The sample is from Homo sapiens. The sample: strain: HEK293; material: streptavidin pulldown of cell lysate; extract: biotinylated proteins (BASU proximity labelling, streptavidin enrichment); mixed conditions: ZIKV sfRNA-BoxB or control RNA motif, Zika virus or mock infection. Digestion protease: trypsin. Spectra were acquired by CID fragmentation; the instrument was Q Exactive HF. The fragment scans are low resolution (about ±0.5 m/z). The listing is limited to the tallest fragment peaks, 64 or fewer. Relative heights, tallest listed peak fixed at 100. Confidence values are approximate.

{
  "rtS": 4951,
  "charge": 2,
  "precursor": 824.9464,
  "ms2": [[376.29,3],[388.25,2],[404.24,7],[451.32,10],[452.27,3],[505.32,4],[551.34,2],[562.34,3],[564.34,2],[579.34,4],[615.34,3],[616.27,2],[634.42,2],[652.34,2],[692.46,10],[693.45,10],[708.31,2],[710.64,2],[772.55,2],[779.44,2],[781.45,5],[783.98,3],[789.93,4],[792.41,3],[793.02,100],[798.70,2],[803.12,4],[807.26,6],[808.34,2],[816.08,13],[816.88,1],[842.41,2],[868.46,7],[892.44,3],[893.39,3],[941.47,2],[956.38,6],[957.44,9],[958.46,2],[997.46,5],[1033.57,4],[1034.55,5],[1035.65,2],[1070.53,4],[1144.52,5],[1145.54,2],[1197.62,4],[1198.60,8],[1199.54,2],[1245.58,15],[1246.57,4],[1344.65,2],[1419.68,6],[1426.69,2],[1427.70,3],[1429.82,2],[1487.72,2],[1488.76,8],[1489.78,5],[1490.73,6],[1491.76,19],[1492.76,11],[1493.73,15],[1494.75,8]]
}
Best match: [TMTpro]-VTFEC[Carbamidomethyl]EQK[TMTpro] (99%)
Modifications: a TMTpro tag on the N-terminus, carbamidomethylation on C5 and a TMTpro tag on K8
Precursor mass error: -0.3 ppm
Bonds covered: 7 of 7
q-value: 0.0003
Source protein: Breast cancer type 1 susceptibility protein (BRCA1, P38398)
Location: 899-906
Taxon: Homo sapiens
Precursor neutral mass: 1647.878 Da
Matched peaks:
ion	m/z
y1	451.32
y2	579.34
y4	868.46
y5	997.46
y6	1144.52
y7	1245.58
b1	404.24
b2	505.32
b4	781.45
b5	941.47
b6	1070.53
b7	1198.60
y2-NH3	562.34
b3-H2O	634.42
a1	376.29
prec-H2O 2+	816.08
y1 iso1	452.27
y6 iso1	1145.54
b7 iso1	1199.54
y7 iso1	1246.57